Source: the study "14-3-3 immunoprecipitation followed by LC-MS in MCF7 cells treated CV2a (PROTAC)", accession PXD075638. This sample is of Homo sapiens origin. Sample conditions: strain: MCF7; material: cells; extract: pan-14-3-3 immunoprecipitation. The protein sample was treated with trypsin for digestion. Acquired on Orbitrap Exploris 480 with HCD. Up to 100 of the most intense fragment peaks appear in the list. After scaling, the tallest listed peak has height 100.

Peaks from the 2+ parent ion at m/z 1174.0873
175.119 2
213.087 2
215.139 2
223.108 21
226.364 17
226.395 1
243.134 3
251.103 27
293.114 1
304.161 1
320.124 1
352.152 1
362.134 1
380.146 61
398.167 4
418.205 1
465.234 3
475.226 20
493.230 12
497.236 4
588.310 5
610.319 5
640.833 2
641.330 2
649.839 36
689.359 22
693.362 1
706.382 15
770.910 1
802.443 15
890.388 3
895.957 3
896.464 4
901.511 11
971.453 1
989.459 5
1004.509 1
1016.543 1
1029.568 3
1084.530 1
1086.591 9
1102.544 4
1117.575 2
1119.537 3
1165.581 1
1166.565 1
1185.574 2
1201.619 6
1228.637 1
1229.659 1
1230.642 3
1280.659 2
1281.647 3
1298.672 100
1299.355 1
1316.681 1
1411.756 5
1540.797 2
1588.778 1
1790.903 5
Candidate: SSPERSYELPDGQVITIGNER
Confidence in the match: high
Modified residues: none
Mass error: +6.3 ppm
Source protein: Beta-actin-like protein 2 (ACTBL2, Q562R1)
Neutral mass: 2346.160 Da
Termini: one end was not made by the enzyme
Peak assignments:
175.12  y1 +R
304.16  y2 +E
418.21  y3 +N
475.23  y4 +G
588.31  y5 +I
689.36  y6 +T
802.44  y7 +I
901.51  y8 +V
1029.57  y9 +Q
1086.59  y10 +G
1201.62  y11 +D
1298.67  y12 +P
649.84  y12++
1411.76  y13 +L
706.38  y13++
1540.80  y14 +E
770.91  y14++
1790.90  y16 +SY
895.96  y16++
1280.66  y12-H2O
1281.65  y12-NH3
640.83  y12-H2O++
641.33  y12-NH3++
213.09  internal PD
215.14  internal IT
223.11  internal SY-CO
243.13  internal EL
251.10  internal SY
293.11  internal YE
362.13  internal SYE-H2O
380.15  internal SYE
398.17  internal PDGQ
493.23  internal SYEL
497.24  internal PDGQV
610.32  internal PDGQVI
896.46  y16++ iso1